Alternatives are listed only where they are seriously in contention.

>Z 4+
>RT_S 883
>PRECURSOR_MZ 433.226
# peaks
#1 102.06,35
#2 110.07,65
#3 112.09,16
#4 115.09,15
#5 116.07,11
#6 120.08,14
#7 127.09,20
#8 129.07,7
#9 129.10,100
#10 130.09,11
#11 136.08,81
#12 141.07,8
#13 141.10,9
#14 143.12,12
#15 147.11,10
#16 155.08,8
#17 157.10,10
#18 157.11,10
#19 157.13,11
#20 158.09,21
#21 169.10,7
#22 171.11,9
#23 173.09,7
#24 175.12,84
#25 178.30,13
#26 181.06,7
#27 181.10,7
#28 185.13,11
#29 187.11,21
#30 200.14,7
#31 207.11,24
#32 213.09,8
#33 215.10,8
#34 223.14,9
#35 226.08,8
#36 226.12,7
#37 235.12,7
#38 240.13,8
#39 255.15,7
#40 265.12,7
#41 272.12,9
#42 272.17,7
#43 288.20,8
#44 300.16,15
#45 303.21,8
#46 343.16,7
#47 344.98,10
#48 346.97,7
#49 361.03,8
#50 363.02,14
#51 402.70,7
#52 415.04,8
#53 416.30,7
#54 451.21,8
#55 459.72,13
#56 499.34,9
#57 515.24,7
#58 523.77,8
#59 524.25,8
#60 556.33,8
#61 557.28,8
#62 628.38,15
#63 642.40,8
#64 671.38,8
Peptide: LADVGVENTEENRRK (good)
Calculated monoisotopic mass: 1728.8755 Da; Intensity explained: 24%; Taxon: Scylla paramamosain; Order taken from the database: L1-A2, V4-E7, N8-R13
Fragment matches:
102.06 imm(E)
112.09 imm(R-NH3)
129.10 y1-H2O+
130.09 y1-NH3+
147.11 y1+
157.13 a2+
185.13 b2+
300.16 b3+
303.21 y2+
523.77 y8++
556.33 y4-NH3+

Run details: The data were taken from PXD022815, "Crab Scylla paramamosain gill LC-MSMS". Sample source (organism): Scylla paramamosain. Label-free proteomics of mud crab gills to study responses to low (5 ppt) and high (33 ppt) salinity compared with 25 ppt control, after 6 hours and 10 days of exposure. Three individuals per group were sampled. Peptides were produced with trypsin as the protease. Instrument: Orbitrap Fusion Lumos; fragmentation: HCD.